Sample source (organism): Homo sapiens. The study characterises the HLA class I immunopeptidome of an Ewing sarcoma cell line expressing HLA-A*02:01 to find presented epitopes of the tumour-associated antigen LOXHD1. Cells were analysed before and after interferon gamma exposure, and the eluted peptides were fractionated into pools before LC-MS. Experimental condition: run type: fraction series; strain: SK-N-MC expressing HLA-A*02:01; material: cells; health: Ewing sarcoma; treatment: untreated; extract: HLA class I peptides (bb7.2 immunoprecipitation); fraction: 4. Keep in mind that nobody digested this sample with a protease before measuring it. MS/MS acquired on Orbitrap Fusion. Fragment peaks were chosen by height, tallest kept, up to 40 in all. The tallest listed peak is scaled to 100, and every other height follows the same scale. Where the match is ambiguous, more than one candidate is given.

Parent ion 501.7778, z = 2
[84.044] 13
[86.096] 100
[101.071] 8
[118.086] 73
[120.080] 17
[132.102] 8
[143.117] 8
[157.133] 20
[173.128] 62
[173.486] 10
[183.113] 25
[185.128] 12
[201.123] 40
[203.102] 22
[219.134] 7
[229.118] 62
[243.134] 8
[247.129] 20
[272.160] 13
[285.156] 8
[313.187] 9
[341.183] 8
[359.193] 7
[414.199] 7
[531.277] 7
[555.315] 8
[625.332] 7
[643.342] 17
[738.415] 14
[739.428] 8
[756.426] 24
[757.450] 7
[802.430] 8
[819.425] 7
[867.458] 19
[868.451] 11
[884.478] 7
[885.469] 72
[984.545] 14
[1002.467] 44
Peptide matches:
1) SLASLNGLEV, secure, 99%
Modifications: none
Calculated mass: 1001.5393 Da
Mass error: +1.7 ppm
Explained intensity: 77%
Cleavages seen: 7 of 9
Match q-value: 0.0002
Source protein: BLOC-3 complex member HPS4 (HPS4, Q9NQG7)
Protein positions: 575-584
Measured neutral mass: 1001.541 Da
Order not shown by the fragments: S1-L2, N6-G7
Fragment ions: 84.044 [imm(E-H2O)]; 86.096 [imm(L/I)]; 118.086 [y1]; 157.133 [int. LA-CO]; 173.128 [a2]; 183.113 [b2-H2O]; 185.128 [int. LA]; 201.123 [b2]; 229.118 [y2-H2O]; 243.134 [int. LE]; 247.129 [y2]; 272.160 [b3]; 285.156 [int. LNG]; 341.183 [b4-H2O]; 359.193 [b4]; 414.199 [int. NGLE]; 531.277 [y5]; 625.332 [b7-H2O]; 643.342 [b7]; 738.415 [b8-H2O]; 756.426 [b8]; 802.430 [y8]; 867.458 [b9-H2O]; 885.469 [b9]